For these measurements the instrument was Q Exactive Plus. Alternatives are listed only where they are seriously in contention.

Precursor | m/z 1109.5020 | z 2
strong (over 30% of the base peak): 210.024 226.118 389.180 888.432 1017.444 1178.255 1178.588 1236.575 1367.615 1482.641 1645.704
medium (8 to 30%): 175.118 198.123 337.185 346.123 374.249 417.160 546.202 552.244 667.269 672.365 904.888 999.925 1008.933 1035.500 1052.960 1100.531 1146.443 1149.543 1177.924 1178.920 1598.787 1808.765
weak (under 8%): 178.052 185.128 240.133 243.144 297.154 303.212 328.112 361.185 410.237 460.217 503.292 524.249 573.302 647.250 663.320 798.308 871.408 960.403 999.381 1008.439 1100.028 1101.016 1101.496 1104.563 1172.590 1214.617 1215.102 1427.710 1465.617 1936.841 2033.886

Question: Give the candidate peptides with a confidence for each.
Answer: {"IAPQYYDMSNFPQC[Carbamidomethyl]EAKR": 0.99}

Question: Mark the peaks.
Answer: 175.118 = y1; 303.212 = y2; 374.249 = y3; 503.292 = y4; 663.320 = y5; 888.432 = y7; 1035.500 = y8; 1149.543 = y9; 1236.575 = y10; 1367.615 = y11; 1482.641 = y12; 1645.704 = y13; 1808.765 = y14; 904.888 = y14^2; 1936.841 = y15; 2033.886 = y16; 1017.444 = y16^2; 1052.960 = y17^2; 185.128 = b2; 410.237 = b4; 573.302 = b5; 871.408 = y7-NH3; 1465.617 = y12-NH3; 960.403 = y15-NH3^2; 1008.439 = y16-H2O^2; 1008.933 = y16-NH3^2; 198.123 = PQ-CO internal; 226.118 = PQ internal; 297.154 = APQ internal; 389.180 = PQY internal; 460.217 = APQY internal; 552.244 = PQYY internal; 667.269 = PQYYD internal; 798.308 = PQYYDM internal

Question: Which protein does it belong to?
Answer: ATP-dependent RNA helicase DHX15 (Dhx15, O35286), residues 761 to 778.

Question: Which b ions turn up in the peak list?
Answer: b2, b4 and b5.

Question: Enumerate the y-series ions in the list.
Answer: y1, y2, y3, y4, y5, y7, y8, y9, y10, y11, y12, y13, y14, y15, y16 and y17.

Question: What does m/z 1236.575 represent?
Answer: It is y10 at m/z 1236.575: the last 10 residues (SNFPQCEAKR), charge 1+.